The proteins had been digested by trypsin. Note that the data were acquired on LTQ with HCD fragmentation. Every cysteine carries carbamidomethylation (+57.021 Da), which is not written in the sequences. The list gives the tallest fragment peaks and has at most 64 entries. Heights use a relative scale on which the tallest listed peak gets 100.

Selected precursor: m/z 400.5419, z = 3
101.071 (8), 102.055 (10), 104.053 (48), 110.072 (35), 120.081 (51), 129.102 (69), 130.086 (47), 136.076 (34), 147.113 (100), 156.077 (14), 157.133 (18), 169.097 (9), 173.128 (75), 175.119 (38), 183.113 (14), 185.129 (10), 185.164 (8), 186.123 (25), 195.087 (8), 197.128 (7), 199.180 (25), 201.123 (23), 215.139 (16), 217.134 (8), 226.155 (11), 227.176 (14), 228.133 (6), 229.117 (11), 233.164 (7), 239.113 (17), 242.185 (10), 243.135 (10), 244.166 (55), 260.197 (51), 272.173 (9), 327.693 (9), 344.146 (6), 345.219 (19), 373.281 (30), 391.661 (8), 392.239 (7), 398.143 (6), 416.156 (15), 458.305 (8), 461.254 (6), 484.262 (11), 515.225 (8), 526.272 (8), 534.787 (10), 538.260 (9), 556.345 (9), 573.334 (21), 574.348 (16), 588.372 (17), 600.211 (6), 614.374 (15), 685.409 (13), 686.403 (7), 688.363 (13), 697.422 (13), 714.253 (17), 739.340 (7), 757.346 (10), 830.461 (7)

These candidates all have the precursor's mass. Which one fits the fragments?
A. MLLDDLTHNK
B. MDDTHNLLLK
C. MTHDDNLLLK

The answer is C, MTHDDNLLLK. The number of matched b and y ions is 2 for A, 6 for B and 8 for C.

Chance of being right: 99%
Fragment assignments:
147.113	y1 +K
260.197	y2 +L
373.281	y3 +L
830.461	y7
484.262	y8^2 +H
534.787	y9^2 +T
600.211	b5
714.253	b6 +N
129.102	y1-H2O
130.086	y1-NH3
242.185	y2-H2O
697.422	y6-H2O
526.272	y9-NH3^2
104.053	Imm-M
110.072	Imm-H